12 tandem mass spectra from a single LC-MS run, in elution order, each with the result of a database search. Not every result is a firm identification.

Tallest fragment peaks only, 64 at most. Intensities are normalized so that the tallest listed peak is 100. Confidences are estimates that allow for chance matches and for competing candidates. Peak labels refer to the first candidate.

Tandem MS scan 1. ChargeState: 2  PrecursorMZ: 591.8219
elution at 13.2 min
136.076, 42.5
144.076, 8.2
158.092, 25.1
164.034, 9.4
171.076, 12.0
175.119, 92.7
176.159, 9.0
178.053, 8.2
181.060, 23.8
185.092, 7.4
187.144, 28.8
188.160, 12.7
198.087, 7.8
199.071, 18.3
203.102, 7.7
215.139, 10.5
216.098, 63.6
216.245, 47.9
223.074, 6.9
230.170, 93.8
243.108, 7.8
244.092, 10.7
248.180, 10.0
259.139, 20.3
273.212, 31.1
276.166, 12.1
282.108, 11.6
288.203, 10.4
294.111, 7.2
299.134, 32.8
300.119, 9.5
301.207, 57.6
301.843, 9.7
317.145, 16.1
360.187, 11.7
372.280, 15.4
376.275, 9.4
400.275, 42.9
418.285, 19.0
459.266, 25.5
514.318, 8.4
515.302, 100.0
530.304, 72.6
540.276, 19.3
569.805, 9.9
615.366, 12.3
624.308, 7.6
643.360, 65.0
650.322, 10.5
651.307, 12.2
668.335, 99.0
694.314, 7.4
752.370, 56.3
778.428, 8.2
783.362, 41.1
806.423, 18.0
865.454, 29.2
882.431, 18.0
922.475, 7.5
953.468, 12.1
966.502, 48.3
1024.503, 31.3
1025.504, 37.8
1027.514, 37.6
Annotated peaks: 175.119: y1, 276.166: y2, 540.276: y4, 668.335: y5, 783.362: y6, 882.431: y7, 301.207: b1, 400.275: b2, 515.302: b3, 643.360: b4, 806.423: b5, 158.092: y1-NH3, 259.139: y2-NH3, 360.187: y3-NH3, 650.322: y5-H2O, 651.307: y5-NH3, 273.212: a1, 372.280: a2, 615.366: a4, 778.428: a5, 185.092: int. TT-H2O, 203.102: int. TT, 216.098: int. N[+0.9840]Q-CO, 244.092: int. N[+0.9840]Q, 136.076: immonium Y, 230.170: cleaved tag
Best candidate: [+229.1629]-AVN[+0.9840]QYTTR
How sure: 0.99
Modified residues: a TMT 6/10/11-plex tag on the N-terminus and deamidation on N3
Precursor error: +4.1 ppm
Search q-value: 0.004
Observed mass: 1181.629 Da
Order taken from the database: none

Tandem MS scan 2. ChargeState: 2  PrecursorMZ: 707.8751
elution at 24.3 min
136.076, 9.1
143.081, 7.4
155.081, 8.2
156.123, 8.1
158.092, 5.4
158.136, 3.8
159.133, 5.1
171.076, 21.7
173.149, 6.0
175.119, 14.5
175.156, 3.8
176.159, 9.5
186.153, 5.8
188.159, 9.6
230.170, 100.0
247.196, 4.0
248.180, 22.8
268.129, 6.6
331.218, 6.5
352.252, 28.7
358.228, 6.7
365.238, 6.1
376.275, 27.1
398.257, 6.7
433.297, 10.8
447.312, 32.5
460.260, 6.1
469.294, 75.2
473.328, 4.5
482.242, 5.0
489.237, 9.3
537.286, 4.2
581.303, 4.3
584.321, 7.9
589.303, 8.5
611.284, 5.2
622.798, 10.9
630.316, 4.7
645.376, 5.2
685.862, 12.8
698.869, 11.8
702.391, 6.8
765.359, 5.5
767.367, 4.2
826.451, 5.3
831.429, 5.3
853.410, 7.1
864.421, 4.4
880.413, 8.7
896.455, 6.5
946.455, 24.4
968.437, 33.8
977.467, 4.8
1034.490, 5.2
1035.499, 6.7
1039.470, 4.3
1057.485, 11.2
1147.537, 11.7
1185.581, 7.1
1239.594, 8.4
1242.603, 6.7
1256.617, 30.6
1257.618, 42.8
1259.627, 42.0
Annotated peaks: 175.119: y1, 331.218: y2, 460.260: y3, 589.303: y4, 831.429: y6, 584.321: b5, 826.451: b7, 158.092: y1-NH3, 698.869: precursor-H2O^2
Best candidate: ELEVLLEEERR
How sure: 0.40
Observed mass: 1413.736 Da

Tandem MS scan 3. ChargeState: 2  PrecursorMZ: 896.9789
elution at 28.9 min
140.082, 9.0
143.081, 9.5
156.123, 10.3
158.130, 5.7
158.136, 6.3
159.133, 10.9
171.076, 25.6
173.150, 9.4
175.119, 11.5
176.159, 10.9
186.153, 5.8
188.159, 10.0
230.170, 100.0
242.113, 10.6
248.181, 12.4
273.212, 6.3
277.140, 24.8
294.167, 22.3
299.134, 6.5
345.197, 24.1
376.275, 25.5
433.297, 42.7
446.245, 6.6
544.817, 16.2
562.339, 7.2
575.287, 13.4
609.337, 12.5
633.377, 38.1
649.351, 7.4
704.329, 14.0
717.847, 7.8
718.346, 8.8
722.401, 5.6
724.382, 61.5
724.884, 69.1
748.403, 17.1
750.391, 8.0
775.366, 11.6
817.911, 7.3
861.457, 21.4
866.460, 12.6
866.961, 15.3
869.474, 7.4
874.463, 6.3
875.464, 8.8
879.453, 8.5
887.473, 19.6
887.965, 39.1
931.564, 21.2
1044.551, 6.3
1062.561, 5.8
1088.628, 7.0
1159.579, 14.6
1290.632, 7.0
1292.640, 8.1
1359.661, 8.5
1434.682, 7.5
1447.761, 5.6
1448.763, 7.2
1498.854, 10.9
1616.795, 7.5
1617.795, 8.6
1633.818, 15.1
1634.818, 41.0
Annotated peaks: 376.275: y1, 433.297: y2, 562.339: y3, 633.377: y4, 748.403: y5, 1088.628: y8, 544.817: y8^2, 609.337: y9^2, 1447.761: y11, 724.382: y11^2, 345.197: b1, 446.245: b2, 575.287: b3, 704.329: b4, 775.366: b5, 1044.551: b7, 1159.579: b8, 1359.661: b10, 887.473: precursor-H2O^2, 887.965: precursor-NH3^2, 230.170: cleaved tag, 724.884: y11^2 M+1, 1448.763: y11 M+1
Best candidate: [+229.1629]-DTEEALRDAEGK[+229.1629] selected as M+1
How sure: 0.99
Modified residues: a TMT 6/10/11-plex tag on the N-terminus and a TMT 6/10/11-plex tag on K12
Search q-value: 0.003
Observed mass: 1791.943 Da (M+1 peak)
Order taken from the database: L6-R7

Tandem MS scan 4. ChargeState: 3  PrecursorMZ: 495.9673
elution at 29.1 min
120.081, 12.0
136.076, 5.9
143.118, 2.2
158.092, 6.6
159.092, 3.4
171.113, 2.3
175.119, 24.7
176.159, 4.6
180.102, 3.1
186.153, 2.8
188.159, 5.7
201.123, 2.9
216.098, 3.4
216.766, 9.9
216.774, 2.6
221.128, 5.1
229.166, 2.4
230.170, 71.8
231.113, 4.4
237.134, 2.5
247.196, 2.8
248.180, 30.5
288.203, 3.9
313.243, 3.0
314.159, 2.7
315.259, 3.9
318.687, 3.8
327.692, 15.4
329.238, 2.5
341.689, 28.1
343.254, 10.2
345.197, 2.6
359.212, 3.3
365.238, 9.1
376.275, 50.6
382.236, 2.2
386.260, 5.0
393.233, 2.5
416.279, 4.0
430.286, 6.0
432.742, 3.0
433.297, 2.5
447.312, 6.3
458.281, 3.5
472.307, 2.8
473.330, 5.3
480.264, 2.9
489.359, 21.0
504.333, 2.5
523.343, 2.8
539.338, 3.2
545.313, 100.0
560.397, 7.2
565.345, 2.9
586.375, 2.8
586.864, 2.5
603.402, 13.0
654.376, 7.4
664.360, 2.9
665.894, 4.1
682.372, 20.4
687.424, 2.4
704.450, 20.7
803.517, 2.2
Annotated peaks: 376.275: y1, 489.359: y2, 603.402: y3, 704.450: y4, 803.517: y5, 343.254: b1, 430.286: b2, 545.313: b3, 682.372: b4, 341.689: b4^2, 586.375: y3-NH3, 687.424: y4-NH3, 664.360: b4-H2O, 432.742: b6-H2O^2, 315.259: a1, 654.376: a4, 201.123: int. VT, 216.098: int. TN, 237.134: int. HV, 230.170: cleaved tag
Best candidate: [+229.1629]-LSDHVTNLK[+229.1629] selected as M+1
How sure: 0.99
Modified residues: a TMT 6/10/11-plex tag on the N-terminus and a TMT 6/10/11-plex tag on K9
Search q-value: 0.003
Observed mass: 1484.880 Da (M+1 peak)
Order taken from the database: none

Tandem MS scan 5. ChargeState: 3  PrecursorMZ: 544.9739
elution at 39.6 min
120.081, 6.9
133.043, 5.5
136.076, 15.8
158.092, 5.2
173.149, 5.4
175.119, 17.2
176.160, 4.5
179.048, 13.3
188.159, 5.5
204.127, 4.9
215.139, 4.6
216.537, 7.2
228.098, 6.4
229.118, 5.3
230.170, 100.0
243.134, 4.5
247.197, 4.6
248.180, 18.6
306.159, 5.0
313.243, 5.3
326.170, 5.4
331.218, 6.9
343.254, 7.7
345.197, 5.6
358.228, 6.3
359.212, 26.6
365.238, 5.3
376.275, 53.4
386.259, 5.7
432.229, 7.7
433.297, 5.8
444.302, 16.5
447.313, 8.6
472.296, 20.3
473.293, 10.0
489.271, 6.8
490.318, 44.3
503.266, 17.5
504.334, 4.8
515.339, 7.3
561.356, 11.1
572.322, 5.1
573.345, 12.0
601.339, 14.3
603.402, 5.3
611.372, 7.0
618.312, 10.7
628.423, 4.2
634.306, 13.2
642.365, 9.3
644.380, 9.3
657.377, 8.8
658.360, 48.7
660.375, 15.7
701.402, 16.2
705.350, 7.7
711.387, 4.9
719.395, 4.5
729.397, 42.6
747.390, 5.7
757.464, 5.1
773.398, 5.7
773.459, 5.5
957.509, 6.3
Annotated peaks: 376.275: y1, 490.318: y2, 561.356: y3, 359.212: b1, 472.296: b2, 601.339: b3, 658.360: b4, 729.397: b5, 957.509: b7, 473.293: y2-NH3, 773.398: y5-NH3, 711.387: b5-H2O, 331.218: a1, 444.302: a2, 573.345: a3, 701.402: a5, 215.139: int. LE-CO, 229.118: int. LD, 243.134: int. LE, 230.170: cleaved tag
Best candidate: [+229.1629]-ELEGALDNANK[+229.1629] selected as M+1
How sure: 0.99
Modified residues: a TMT 6/10/11-plex tag on the N-terminus and a TMT 6/10/11-plex tag on K11
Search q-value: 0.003
Observed mass: 1631.900 Da (M+1 peak)
Order taken from the database: L6-D7

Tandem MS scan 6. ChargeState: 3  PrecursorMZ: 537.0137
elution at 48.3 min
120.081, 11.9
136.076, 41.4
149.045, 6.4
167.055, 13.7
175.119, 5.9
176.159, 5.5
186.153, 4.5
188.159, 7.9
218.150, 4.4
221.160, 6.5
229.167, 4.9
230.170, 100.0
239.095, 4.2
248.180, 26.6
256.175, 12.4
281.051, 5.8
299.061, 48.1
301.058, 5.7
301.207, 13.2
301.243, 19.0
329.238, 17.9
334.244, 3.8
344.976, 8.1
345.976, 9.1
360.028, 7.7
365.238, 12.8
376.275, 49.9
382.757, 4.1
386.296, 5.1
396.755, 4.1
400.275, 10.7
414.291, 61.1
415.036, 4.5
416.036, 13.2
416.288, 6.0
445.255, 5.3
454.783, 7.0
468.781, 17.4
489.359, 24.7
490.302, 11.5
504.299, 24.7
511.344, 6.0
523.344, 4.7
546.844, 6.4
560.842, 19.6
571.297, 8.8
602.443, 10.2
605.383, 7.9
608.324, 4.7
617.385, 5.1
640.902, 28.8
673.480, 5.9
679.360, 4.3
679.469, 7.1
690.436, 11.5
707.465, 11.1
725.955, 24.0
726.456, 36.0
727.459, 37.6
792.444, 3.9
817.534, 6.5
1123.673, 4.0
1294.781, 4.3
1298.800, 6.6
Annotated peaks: none
Best candidate: not identified
Observed mass: 1608.019 Da

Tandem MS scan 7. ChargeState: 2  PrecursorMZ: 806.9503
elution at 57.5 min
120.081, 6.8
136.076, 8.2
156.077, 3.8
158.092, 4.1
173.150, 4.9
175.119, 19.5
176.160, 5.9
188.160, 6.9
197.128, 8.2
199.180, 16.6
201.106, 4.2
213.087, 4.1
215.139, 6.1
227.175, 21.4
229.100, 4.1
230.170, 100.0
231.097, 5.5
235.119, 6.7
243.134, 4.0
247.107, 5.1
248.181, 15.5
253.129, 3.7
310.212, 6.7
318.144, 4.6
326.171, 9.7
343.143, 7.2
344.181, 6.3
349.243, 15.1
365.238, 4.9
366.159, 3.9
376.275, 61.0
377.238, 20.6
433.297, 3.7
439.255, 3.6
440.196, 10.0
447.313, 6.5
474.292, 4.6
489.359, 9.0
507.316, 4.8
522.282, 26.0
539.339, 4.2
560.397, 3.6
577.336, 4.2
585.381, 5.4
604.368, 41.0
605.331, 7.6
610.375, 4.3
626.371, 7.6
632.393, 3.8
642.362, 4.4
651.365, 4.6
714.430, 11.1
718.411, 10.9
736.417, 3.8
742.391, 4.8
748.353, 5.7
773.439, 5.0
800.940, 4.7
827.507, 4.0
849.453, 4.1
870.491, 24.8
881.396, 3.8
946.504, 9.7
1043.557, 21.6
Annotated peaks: 376.275: y1, 539.339: y2, 626.371: y3, 773.439: y4, 870.491: y5, 377.238: b1, 474.292: b2, 605.331: b3, 742.391: b4, 349.243: a1, 577.336: a3, 366.159: int. PMH, 120.081: immonium F, 136.076: immonium Y, 230.170: cleaved tag
Best candidate: [+229.1629]-FPMHPFSYK[+229.1629] selected as M+1
How sure: 0.90
Modified residues: a TMT 6/10/11-plex tag on the N-terminus and a TMT 6/10/11-plex tag on K9
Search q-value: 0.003
Observed mass: 1611.886 Da (M+1 peak)
Order taken from the database: none

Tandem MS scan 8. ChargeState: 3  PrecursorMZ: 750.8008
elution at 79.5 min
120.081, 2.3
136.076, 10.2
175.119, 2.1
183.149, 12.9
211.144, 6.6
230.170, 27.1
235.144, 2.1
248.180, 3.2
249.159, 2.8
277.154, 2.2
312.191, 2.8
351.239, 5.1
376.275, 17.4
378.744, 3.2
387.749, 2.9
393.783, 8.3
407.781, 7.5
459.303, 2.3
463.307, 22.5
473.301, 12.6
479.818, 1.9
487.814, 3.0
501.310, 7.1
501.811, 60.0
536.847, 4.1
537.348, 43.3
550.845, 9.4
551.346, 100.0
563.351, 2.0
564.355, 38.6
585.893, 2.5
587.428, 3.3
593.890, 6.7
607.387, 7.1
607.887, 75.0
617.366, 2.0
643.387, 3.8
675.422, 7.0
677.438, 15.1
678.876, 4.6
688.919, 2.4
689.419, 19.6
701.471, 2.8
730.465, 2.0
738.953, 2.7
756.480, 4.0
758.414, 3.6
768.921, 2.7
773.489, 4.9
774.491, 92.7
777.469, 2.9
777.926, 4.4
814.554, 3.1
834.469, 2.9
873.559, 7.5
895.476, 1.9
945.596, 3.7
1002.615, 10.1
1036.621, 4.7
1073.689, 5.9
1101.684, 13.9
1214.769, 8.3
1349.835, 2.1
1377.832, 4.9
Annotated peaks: none
Best candidate: not identified
Observed mass: 2249.381 Da

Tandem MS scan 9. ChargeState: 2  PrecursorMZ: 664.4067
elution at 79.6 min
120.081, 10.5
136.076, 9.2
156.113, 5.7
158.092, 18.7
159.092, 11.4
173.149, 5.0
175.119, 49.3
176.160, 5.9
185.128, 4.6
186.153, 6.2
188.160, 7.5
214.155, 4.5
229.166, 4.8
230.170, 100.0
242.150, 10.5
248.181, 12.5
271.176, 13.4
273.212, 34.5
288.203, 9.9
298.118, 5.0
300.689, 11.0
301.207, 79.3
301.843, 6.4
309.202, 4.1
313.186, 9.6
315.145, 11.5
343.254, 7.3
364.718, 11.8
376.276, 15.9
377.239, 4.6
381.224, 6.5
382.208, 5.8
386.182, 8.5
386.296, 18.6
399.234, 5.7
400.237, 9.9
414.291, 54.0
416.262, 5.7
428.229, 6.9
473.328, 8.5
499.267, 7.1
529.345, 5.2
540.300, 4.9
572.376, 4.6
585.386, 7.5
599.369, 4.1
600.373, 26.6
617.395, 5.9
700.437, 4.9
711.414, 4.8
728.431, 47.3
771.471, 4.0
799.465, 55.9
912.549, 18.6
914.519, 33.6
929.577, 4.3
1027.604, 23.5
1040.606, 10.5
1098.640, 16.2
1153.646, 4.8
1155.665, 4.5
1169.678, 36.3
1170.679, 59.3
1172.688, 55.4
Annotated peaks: 175.119: y1, 288.203: y2, 416.262: y3, 529.345: y4, 914.519: y7, 1027.604: y8, 301.207: b1, 414.291: b2, 600.373: b3, 728.431: b4, 799.465: b5, 912.549: b6, 1040.606: b7, 158.092: y1-NH3, 271.176: y2-NH3, 399.234: y3-NH3, 273.212: a1, 386.296: a2, 572.376: a3, 700.437: a4, 771.471: a5, 185.128: int. AL, 214.155: int. LQ-CO, 242.150: int. LQ, 313.186: int. QAL, 315.145: int. WQ, 386.182: int. WQA, 428.229: int. IWQ, 499.267: int. IWQA, 159.092: immonium W, 230.170: cleaved tag
Best candidate: [+229.1629]-AIWQALQIR
How sure: 0.99
Modified residues: a TMT 6/10/11-plex tag on the N-terminus
Precursor error: +1.0 ppm
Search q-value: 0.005
Observed mass: 1326.799 Da
Peptide ends: one end was not made by the enzyme
Order taken from the database: none

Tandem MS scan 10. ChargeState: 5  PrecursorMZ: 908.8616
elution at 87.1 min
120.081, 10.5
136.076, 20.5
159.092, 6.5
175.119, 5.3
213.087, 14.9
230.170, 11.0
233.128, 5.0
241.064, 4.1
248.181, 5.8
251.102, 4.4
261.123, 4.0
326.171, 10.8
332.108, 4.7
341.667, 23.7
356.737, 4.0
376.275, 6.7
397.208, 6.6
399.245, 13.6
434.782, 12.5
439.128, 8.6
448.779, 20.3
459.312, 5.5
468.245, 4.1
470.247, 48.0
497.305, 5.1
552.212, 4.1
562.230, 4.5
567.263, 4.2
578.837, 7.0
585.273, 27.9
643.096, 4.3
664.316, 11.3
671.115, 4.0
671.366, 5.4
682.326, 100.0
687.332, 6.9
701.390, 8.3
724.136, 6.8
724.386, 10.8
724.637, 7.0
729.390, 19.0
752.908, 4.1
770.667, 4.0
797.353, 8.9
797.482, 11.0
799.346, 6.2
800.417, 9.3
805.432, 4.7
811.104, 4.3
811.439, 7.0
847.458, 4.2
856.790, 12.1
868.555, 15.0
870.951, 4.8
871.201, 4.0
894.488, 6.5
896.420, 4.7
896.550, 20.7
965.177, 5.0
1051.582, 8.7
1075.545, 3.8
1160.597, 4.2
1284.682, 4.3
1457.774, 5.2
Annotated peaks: 175.119: y1, 470.247: y4, 585.273: y5, 682.326: y6, 341.667: y6^2, 797.353: y7, 896.420: y8, 797.482: b6, 399.245: b6^2, 896.550: b7, 448.779: b7^2, 497.305: b8^2, 578.837: b9^2, 1457.774: b11, 729.390: b11^2, 1051.582: b14^2, 701.390: b14^3, 811.104: b17^3, 1284.682: b18^2, 856.790: b18^3, 894.488: b19^3, 965.177: b21^3, 1160.597: b27^3, 567.263: y5-H2O, 664.316: y6-H2O, 868.555: a7, 213.087: int. PD, 233.128: int. PY-CO, 261.123: int. PY, 326.171: int. LPD, 332.108: int. SED, 397.208: int. PDLA, 459.312: int. TK[+229.1629], 468.245: int. PDLAA, 562.230: int. PYWD, 136.076: immonium Y, 159.092: immonium W, 230.170: cleaved tag, 811.439: b17^3 M+1
Best candidate: [+229.1629]-RGSPIGVPYWDWTK[+229.1629]PMTHLPDLAASEDYVDPN[+0.9840]GHTR selected as M+2
How sure: 0.90
Modified residues: a TMT 6/10/11-plex tag on the N-terminus, a TMT 6/10/11-plex tag on K14 and deamidation on N32
Observed mass: 4539.272 Da (M+2 peak)
Order taken from the database: R1-G6, W10-D11, W12-K14, P15-T17, P20-D21, L22-D27, G33-T35

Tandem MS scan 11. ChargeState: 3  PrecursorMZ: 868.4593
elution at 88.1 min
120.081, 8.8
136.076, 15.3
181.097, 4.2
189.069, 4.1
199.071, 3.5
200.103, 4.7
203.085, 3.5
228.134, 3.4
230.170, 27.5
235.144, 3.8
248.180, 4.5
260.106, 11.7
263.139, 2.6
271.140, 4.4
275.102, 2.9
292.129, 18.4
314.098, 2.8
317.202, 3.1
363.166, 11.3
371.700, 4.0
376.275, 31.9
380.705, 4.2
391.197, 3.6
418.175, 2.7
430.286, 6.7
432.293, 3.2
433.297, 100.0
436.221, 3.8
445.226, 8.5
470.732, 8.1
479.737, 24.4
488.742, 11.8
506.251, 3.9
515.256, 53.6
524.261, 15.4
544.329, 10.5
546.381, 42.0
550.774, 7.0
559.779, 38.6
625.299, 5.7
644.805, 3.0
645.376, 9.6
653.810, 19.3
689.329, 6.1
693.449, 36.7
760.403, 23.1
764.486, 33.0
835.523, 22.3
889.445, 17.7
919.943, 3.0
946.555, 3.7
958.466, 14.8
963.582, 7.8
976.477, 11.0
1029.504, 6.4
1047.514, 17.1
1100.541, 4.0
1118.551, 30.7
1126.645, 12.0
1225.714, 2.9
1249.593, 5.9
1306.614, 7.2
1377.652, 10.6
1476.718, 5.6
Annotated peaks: 376.275: y1, 433.297: y2, 546.381: y3, 693.449: y4, 764.486: y5, 835.523: y6, 963.582: y7, 1126.645: y8, 1225.714: y9, 317.202: b1, 430.286: b2, 544.329: b3, 645.376: b4, 760.403: b5, 889.445: b6, 976.477: b7, 1047.514: b8, 1118.551: b9, 1249.593: b10, 1306.614: b11, 1377.652: b12, 1476.718: b13, 946.555: y7-NH3, 958.466: b7-H2O, 1029.504: b8-H2O, 1100.541: b9-H2O, 189.069: int. MG, 200.103: int. QA, 203.085: int. AM, 228.134: int. IN, 235.144: int. VY-CO, 260.106: int. AMG, 263.139: int. VY, 271.140: int. QAA, 292.129: int. YQ, 363.166: int. YQA, 391.197: int. VYQ, 120.081: immonium F, 136.076: immonium Y, 230.170: cleaved tag
Best candidate: [+229.1629]-SINTDESAAMGAVYQAAFLGK[+229.1629] selected as M+1
How sure: 0.99
Modified residues: a TMT 6/10/11-plex tag on the N-terminus and a TMT 6/10/11-plex tag on K21
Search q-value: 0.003
Observed mass: 2602.356 Da (M+1 peak)
Order taken from the database: none

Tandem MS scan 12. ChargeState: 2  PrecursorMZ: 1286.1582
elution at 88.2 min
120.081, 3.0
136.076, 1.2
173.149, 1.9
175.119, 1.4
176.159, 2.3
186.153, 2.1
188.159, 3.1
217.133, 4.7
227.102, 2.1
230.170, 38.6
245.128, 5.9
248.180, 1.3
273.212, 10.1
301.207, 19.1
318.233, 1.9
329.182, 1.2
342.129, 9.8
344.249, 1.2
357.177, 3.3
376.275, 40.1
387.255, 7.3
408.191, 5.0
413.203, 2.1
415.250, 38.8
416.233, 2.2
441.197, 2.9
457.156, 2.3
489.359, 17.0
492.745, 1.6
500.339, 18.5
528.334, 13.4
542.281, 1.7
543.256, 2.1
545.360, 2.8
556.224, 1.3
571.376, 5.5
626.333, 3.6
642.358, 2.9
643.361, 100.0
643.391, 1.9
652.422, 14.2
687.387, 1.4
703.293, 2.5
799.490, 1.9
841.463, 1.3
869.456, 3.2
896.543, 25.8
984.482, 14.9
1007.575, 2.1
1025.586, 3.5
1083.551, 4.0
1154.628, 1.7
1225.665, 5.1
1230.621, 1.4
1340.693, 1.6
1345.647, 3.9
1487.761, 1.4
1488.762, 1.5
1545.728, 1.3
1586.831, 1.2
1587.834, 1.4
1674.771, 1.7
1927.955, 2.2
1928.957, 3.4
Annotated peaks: 376.275: y1, 489.359: y2, 652.422: y3, 799.490: y4, 896.543: y5, 1025.586: y6, 1154.628: y7, 1225.665: y8, 1340.693: y9, 1487.761: y10, 1586.831: y11, 1927.955: y14, 301.207: b1, 415.250: b2, 528.334: b3, 643.361: b4, 869.456: b6, 984.482: b7, 1083.551: b8, 1230.621: b9, 1345.647: b10, 1545.728: b12, 1674.771: b13, 1007.575: y6-H2O, 626.333: b4-NH3, 273.212: a1, 387.255: a2, 500.339: a3, 841.463: a6, 217.133: int. PF-CO, 227.102: int. PE, 245.128: int. PF, 342.129: int. DPE, 408.191: int. PFY, 441.197: int. PEDV, 457.156: int. DPED, 703.293: int. PEDVFD, 120.081: immonium F, 136.076: immonium Y, 230.170: cleaved tag, 1488.762: y10 M+1, 1587.834: y11 M+1, 1928.957: y14 M+1
Best candidate: [+229.1629]-ANIDPEDVFDAEEPFYIK[+229.1629] selected as M+1
How sure: 0.99
Modified residues: a TMT 6/10/11-plex tag on the N-terminus and a TMT 6/10/11-plex tag on K18
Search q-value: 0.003
Observed mass: 2570.302 Da (M+1 peak)
Order taken from the database: P5-E6

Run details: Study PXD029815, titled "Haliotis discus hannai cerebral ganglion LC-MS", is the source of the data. Biological source: Haliotis discus hannai. The protein sample was treated with trypsin for digestion. Mass spectrometer: LTQ FT. Fragmentation method: HCD.